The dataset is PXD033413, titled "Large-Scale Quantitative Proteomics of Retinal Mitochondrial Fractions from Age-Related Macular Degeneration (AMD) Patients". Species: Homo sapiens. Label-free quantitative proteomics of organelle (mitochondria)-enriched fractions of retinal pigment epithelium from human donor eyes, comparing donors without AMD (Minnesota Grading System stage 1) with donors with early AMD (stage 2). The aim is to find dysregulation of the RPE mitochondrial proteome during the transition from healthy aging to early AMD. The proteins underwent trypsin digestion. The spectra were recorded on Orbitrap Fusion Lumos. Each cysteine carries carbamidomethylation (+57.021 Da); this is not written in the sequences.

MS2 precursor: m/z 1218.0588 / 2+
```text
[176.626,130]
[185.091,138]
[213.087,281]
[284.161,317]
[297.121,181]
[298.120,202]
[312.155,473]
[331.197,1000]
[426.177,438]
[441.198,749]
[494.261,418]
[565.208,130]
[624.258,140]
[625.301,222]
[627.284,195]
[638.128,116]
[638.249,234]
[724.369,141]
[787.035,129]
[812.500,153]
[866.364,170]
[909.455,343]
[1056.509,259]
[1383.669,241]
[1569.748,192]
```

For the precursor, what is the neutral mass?
Evaluating 2 × (m/z − 1.00728) gives 2434.103 Da.

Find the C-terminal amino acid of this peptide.
K = lysine.

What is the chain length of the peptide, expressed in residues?
Residues: 21.

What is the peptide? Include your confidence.
(-17.03)-QWQPDVEWAQQFGGAVMYPSK
P(correct): 99%

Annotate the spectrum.
331.197 y3, 494.261 y4, 625.301 y5, 724.369 y6, 909.455 y9, 1056.509 y10, 1383.669 y13, 1569.748 y14, 298.120 b2, 426.177 b3, 638.249 b5, 866.364 b7, 185.091 PS internal, 213.087 PD internal, 312.155 PDV internal, 441.198 PDVE internal

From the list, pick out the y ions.
y3, y4, y5, y6, y9, y10, y13 and y14.